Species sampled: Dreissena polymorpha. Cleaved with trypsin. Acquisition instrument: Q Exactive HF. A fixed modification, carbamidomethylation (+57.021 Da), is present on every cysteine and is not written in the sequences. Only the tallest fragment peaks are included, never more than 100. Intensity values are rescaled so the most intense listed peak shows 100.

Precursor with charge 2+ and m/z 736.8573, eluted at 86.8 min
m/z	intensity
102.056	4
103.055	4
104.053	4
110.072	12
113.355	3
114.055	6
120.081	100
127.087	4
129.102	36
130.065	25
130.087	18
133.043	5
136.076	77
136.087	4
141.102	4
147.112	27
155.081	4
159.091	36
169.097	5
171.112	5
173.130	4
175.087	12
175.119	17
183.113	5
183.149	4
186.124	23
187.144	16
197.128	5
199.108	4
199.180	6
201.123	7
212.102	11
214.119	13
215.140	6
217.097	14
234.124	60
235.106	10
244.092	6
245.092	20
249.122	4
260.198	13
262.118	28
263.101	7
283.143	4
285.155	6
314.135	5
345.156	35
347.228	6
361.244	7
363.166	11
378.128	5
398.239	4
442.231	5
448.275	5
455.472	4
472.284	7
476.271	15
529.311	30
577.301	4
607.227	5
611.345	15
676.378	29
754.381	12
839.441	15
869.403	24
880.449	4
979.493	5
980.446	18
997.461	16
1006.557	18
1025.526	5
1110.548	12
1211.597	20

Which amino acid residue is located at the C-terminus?
Lysine, K.

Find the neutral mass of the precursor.
That works out to 1471.700 Da: (m/z − 1.00728) × 2.

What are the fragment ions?
147.112	y1 +K
260.198	y2 +L
361.244	y3 +T
476.271	y4 +D
754.381	y6 +FM
869.403	y7 +D
1110.548	y9 +LQ
1211.597	y10 +T
262.118	b2 +NF
363.166	b3 +T
129.102	y1-H2O
130.087	y1-NH3
980.446	y8-NH3
245.092	b2-NH3
345.156	b3-H2O
234.124	a2
187.144	TL-CO internal
197.128	TL-H2O internal
215.140	TL internal
235.106	DF-CO internal
244.092	QD internal
249.122	FT internal
263.101	DF internal
104.053	imm. M
120.081	imm. F

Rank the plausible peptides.
NFTLQDFMDTLK (very strong)

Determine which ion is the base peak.
m/z 120.081 represents imm. F, namely the immonium ion of phenylalanine.